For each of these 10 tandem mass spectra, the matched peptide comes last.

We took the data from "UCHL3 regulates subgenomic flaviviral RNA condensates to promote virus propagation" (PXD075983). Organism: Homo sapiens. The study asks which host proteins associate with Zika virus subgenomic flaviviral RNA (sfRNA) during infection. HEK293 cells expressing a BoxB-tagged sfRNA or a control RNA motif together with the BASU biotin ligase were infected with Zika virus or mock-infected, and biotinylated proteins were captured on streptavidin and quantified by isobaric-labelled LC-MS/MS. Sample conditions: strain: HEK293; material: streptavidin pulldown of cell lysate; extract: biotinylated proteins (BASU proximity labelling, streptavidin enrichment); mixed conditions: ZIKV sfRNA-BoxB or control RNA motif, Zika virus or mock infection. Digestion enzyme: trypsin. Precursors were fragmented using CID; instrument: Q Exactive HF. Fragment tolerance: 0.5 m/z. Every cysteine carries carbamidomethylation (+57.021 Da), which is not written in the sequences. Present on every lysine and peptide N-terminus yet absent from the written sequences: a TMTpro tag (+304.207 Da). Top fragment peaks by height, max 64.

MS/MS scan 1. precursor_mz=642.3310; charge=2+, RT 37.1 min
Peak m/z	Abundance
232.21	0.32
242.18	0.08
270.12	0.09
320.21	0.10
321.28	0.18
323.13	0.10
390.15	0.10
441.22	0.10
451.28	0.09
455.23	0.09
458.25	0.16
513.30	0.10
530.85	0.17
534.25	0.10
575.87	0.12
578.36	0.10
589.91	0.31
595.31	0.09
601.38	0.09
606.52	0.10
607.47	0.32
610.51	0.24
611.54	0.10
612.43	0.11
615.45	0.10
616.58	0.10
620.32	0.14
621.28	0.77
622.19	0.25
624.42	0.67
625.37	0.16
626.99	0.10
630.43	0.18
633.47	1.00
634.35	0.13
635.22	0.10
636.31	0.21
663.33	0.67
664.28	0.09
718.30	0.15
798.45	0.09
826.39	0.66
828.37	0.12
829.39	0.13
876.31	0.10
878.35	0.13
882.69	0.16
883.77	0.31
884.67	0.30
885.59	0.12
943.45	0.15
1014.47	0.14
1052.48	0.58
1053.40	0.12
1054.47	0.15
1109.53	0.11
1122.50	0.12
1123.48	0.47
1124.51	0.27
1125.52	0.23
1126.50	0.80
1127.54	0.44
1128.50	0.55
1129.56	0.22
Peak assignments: 232.21 -> y2 +GR | 458.25 -> y4 +PE | 621.28 -> y5 +Y | 878.35 -> y7 +QE | 534.25 -> b2 +TQ | 663.33 -> b3 +E | 826.39 -> b4 +Y | 1052.48 -> b6 +PE | 1109.53 -> b7 +G | 441.22 -> y4-NH3 | 798.45 -> a4 | 633.47 -> prec-H2O++ | 622.19 -> y5 iso1 | 664.28 -> b3 iso1 | 1053.40 -> b6 iso1
Sequence: TQEYPEGR
Reliability: confident
Close rivals: none
Modifications: only the fixed ones | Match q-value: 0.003 | Protein: Acetyl-CoA carboxylase 2 (ACACB, O00763) | Residues: 1779-1786 | Neutral mass: 1282.647 Da

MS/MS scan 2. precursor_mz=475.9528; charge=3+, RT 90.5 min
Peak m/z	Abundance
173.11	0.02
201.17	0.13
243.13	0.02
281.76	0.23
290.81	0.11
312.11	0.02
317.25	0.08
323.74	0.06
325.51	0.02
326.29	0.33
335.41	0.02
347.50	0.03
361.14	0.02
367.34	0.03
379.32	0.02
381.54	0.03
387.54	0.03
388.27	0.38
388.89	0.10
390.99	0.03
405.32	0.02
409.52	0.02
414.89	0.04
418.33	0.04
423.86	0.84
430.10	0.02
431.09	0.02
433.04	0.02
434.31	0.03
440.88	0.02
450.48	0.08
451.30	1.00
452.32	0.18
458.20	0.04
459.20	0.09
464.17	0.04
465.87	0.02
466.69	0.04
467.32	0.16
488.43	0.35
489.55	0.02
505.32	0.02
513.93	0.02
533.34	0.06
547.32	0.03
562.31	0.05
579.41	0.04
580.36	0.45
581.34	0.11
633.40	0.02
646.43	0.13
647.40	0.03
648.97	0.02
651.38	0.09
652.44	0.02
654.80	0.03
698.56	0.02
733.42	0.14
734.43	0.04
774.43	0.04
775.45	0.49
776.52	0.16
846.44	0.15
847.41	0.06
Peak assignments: 451.30 -> y1 +K | 580.36 -> y2 +E | 290.81 -> y2++ | 651.38 -> y3 +A | 326.29 -> y3++ | 418.33 -> b1 +I | 533.34 -> b2 +D | 646.43 -> b3 +L | 775.45 -> b4 +E | 388.27 -> b4++ | 846.44 -> b5 +A | 423.86 -> b5++ | 488.43 -> b6++ +E | 434.31 -> y1-NH3 | 562.31 -> y2-H2O | 452.32 -> y1 iso1 | 581.34 -> y2 iso1 | 647.40 -> b3 iso1 | 652.44 -> y3 iso1 | 776.52 -> b4 iso1 | 847.41 -> b5 iso1
Sequence: IDLEAEK
Reliability: confident
Close rivals: none
Modifications: only the fixed ones | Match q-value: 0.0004 | Protein: NHL repeat-containing protein 2 (NHLRC2, Q8NBF2) | Residues: 304-310 | Neutral mass: 1424.837 Da

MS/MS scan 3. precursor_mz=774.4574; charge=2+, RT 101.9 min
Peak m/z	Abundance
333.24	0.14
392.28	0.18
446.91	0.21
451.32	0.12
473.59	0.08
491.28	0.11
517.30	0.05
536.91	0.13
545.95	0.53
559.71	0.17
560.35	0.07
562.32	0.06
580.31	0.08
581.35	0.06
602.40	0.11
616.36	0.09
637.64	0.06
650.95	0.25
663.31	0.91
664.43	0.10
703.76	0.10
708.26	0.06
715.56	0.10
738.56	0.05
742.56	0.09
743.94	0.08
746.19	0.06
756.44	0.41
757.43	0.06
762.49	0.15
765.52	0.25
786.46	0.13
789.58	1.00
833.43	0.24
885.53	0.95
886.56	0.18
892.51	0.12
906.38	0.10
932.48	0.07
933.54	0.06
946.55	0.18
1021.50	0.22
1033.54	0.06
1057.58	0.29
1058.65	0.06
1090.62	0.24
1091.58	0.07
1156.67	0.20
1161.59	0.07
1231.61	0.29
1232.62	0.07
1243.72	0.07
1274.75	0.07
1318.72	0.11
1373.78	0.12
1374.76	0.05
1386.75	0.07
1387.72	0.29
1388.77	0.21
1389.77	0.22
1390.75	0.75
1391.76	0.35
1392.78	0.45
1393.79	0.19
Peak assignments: 602.40 -> y5 | 715.56 -> y6 +L | 786.46 -> y7 +A | 885.53 -> y8 +V | 1057.58 -> y10 +GD | 1156.67 -> y11 +V | 392.28 -> b1 +S | 491.28 -> b2 +V | 663.31 -> b4 +GD | 762.49 -> b5 +V | 833.43 -> b6 +A | 946.55 -> b7 +L | 1033.54 -> b8 +S | 1161.59 -> b9 +Q | 1274.75 -> b10 +I | 1373.78 -> b11 +V | 765.52 -> prec-H2O++ | 664.43 -> b4 iso1 | 886.56 -> y8 iso1 | 1058.65 -> y10 iso1 | 1374.76 -> b11 iso1
Sequence: SVGDVALSQIVR
Reliability: confident
Close rivals: none
Modifications: only the fixed ones | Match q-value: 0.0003 | Protein: Activating signal cointegrator 1 complex subunit 3 (ASCC3, Q8N3C0) | Residues: 595-606 | Neutral mass: 1546.900 Da

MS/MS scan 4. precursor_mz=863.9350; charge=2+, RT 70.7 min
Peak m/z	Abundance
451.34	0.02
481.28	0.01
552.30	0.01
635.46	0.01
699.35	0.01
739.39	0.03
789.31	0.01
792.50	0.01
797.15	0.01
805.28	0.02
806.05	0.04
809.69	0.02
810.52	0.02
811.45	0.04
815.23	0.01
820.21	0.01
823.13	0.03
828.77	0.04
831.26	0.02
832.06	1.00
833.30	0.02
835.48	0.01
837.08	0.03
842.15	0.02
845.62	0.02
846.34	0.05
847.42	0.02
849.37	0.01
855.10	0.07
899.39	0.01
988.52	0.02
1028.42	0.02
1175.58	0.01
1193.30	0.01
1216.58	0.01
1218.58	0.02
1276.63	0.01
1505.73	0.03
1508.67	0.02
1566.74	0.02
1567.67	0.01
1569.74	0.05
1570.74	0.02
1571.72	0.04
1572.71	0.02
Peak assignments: 451.34 -> y1 +K | 739.39 -> b4 | 1028.42 -> b6 +CE | 810.52 -> y4-H2O | 811.45 -> y4-NH3 | 855.10 -> prec-H2O++
Sequence: GFTECEM[Oxidation]TK
Reliability: fairly confident
Close rivals: none
Modifications: oxidation on M7 | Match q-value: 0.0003 | Protein: Anillin (ANLN, Q9NQW6) | Residues: 508-516 | Neutral mass: 1725.855 Da

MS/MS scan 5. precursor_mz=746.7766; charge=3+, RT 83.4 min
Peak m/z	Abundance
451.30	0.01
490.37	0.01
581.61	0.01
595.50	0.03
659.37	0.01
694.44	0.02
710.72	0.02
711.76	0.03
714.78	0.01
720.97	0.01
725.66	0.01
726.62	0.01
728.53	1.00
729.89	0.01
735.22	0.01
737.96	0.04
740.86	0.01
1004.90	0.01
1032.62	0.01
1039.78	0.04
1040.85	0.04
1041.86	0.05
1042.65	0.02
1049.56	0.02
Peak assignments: 595.50 -> b5++
Sequence: LEKPLPENEEK
Reliability: fairly confident
Close rivals: none
Modifications: only the fixed ones | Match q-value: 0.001 | Protein: Remodeling and spacing factor 1 (RSF1, Q96T23) | Residues: 295-305 | Neutral mass: 2237.308 Da

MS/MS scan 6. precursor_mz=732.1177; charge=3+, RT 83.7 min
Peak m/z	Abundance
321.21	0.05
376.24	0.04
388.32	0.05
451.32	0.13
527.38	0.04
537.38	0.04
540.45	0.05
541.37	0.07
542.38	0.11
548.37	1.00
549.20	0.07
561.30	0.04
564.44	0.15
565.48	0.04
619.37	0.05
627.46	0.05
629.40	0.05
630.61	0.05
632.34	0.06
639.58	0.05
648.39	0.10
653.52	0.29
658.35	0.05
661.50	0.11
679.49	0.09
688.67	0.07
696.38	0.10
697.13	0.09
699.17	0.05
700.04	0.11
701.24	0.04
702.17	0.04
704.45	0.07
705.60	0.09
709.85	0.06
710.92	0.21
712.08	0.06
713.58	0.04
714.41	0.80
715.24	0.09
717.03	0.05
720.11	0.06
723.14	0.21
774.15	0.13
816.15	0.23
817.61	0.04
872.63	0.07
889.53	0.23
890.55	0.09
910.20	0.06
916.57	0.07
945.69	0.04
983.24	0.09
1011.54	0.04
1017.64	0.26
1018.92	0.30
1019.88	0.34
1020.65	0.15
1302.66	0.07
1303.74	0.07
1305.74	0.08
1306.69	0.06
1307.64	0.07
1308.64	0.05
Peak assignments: 451.32 -> y1 +K | 564.44 -> y2 +L | 679.49 -> y3 +D | 889.53 -> y5 +PL | 661.50 -> y6++ +K | 774.15 -> y8++ +PQ | 817.61 -> y9++ +S | 910.20 -> y11++ +NA | 376.24 -> b1 +A | 561.30 -> b3 +NA | 648.39 -> b4 +S | 1305.74 -> b7 +PQK | 653.52 -> b7++ | 702.17 -> b8++ +P | 816.15 -> b10++ +LD | 565.48 -> y2 iso1 | 890.55 -> y5 iso1 | 1306.69 -> b7 iso1
Sequence: ANASPQKPLDLK
Reliability: confident
Close rivals: none
Modifications: only the fixed ones | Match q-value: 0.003 | Protein: Nuclear receptor corepressor 2 (NCOR2, Q9Y618) | Residues: 953-964 | Neutral mass: 2193.331 Da

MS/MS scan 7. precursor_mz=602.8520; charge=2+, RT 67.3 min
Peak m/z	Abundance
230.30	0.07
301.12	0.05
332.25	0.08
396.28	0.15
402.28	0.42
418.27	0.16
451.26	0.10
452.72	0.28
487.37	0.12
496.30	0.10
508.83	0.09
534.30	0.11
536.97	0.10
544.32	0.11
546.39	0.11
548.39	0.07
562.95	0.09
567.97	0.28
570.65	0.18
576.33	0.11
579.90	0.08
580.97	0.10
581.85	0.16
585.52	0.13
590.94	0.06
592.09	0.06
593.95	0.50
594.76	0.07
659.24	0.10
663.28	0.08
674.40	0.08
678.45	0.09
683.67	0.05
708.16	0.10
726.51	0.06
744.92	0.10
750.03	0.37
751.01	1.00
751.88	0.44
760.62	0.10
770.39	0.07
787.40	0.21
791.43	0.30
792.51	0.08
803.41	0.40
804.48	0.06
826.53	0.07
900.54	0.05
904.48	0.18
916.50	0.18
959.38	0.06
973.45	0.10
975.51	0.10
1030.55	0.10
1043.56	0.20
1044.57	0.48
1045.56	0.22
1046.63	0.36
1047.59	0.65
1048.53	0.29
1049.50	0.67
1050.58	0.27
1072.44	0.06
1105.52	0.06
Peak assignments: 402.28 -> y4 | 659.24 -> y6 +QE | 787.40 -> y7 +Q | 418.27 -> b1 +L | 546.39 -> b2 +Q | 674.40 -> b3 +Q | 803.41 -> b4 +E | 916.50 -> b5 +L | 973.45 -> b6 +G | 1030.55 -> b7 +G | 770.39 -> y7-NH3 | 593.95 -> prec-H2O++ | 804.48 -> b4 iso1
Sequence: LQQELGGR
Reliability: confident
Close rivals: none
Modifications: only the fixed ones | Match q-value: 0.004 | Protein: RUN and FYVE domain-containing protein 1 (RUFY1, Q96T51) | Residues: 522-529 | Neutral mass: 1203.689 Da

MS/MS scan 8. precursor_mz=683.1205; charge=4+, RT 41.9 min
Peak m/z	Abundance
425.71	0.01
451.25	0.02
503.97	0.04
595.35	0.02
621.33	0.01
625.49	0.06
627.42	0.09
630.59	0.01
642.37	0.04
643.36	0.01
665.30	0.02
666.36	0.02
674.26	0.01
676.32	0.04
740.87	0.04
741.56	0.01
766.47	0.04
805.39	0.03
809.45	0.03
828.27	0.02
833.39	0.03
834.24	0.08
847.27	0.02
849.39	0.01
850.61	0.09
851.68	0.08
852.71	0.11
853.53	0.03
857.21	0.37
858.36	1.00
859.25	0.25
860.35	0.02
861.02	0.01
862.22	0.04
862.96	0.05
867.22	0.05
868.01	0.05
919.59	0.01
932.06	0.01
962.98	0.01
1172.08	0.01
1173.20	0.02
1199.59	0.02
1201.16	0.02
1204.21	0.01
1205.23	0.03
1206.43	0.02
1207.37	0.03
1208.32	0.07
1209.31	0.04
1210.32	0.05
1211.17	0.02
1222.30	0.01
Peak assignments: 850.61 -> y6 | 503.97 -> y7++ +R | 625.49 -> y9++ +NE | 676.32 -> b5 | 805.39 -> b6 +E | 740.87 -> b9++ +NKE | 627.42 -> b12+++ +NER | 833.39 -> y6-NH3
Sequence: GAGGEENKENERPSAGSK
Reliability: fairly confident
Close rivals: none
Modifications: only the fixed ones | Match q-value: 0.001 | Protein: Signal recognition particle subunit SRP68 (SRP68, Q9UHB9) | Residues: 32-49 | Neutral mass: 2728.453 Da

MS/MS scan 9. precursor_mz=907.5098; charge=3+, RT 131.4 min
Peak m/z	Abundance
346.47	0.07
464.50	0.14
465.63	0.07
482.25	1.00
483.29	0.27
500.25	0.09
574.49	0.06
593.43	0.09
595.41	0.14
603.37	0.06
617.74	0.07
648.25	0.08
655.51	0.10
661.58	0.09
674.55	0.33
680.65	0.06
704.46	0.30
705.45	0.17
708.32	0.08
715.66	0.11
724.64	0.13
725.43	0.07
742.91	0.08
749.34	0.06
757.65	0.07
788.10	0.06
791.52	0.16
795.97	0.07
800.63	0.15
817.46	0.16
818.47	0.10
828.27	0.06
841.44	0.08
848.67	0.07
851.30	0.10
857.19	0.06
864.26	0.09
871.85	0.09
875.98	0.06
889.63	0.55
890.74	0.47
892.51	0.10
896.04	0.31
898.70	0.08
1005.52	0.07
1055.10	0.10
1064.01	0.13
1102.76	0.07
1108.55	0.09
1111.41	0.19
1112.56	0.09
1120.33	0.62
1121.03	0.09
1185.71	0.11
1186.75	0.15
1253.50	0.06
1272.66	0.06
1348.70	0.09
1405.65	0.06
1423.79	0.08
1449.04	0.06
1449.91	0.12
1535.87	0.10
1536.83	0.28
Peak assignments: 482.25 -> y4 | 595.41 -> y5 +I | 708.32 -> y6 +L | 1185.71 -> y11 | 593.43 -> y11++ | 1272.66 -> y12 +S | 704.46 -> b4 | 817.46 -> b5 +I | 1005.52 -> b7 +ST | 674.55 -> b10++ +DNL | 1535.87 -> b12 +TS | 1064.01 -> b18++ | 1120.33 -> b19++ +I | 483.29 -> y4 iso1 | 705.45 -> b4 iso1 | 818.47 -> b5 iso1
Sequence: DNLGISTDNLTSPSPPVLIPPLR
Reliability: fairly confident
Close rivals: none
Modifications: only the fixed ones | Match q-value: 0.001 | Protein: Ral GTPase-activating protein subunit alpha-1 (RALGAPA1, Q6GYQ0) | Residues: 1103-1125 | Neutral mass: 2719.508 Da

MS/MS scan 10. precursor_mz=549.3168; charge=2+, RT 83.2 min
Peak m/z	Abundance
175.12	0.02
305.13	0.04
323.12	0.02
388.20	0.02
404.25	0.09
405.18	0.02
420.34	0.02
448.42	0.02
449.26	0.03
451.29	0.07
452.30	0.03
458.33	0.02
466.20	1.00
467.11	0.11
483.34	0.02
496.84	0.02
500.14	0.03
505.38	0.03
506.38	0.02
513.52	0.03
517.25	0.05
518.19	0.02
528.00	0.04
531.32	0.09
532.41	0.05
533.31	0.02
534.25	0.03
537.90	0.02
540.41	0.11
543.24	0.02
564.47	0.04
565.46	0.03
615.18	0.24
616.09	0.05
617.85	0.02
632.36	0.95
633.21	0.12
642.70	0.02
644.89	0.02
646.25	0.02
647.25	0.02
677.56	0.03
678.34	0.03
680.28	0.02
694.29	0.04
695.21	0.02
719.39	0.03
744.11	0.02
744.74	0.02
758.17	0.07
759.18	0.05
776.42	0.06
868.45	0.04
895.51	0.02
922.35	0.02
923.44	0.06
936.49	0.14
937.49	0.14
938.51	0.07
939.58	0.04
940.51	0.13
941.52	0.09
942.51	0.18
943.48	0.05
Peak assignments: 175.12 -> y1 +R | 466.20 -> y4 +SGF | 694.29 -> y6 +LD | 404.25 -> b1 +V | 517.25 -> b2 +L | 632.36 -> b3 +D | 719.39 -> b4 +S | 776.42 -> b5 +G | 923.44 -> b6 +F | 305.13 -> y2-NH3 | 449.26 -> y4-NH3 | 540.41 -> prec-H2O++ | 405.18 -> b1 iso1 | 467.11 -> y4 iso1 | 518.19 -> b2 iso1 | 633.21 -> b3 iso1 | 695.21 -> y6 iso1
Sequence: VLDSGFR
Reliability: confident
Close rivals: none
Modifications: only the fixed ones | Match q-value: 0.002 | Protein: Polymeric immunoglobulin receptor (PIGR, P01833) | Residues: 586-592 | Neutral mass: 1096.619 Da